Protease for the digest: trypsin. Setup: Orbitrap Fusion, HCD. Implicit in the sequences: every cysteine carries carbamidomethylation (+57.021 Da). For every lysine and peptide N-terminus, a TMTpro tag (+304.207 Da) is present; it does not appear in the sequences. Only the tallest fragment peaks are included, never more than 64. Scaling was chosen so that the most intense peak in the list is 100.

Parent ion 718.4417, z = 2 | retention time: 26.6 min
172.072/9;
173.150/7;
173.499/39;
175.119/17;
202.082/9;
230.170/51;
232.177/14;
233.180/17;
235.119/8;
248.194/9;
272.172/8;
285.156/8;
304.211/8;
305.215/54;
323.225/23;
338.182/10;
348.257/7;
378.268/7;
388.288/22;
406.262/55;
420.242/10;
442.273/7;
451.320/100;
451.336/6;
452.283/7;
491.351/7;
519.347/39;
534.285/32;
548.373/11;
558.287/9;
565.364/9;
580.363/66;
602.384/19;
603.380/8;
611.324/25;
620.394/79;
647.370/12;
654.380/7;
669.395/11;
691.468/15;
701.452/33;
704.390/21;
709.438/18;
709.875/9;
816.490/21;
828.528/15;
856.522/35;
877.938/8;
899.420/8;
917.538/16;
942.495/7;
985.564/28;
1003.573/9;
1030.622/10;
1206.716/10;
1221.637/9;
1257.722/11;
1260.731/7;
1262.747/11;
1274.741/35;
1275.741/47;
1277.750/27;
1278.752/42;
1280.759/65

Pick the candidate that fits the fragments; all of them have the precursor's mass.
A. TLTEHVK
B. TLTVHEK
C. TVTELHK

B, which is TLTVHEK.

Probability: 95%
Interpreted peaks: 305.215 -> whole tag; 338.182 -> int. TVH; 378.268 -> a1; 406.262 -> b1; 451.320 -> y1; 491.351 -> a2; 519.347 -> b2; 580.363 -> y2; 602.384 -> b3-H2O; 620.394 -> b3; 701.452 -> b4-H2O; 709.438 -> p-H2O²⁺; 816.490 -> y4; 828.528 -> a5; 856.522 -> b5; 917.538 -> y5; 985.564 -> b6; 1030.622 -> y6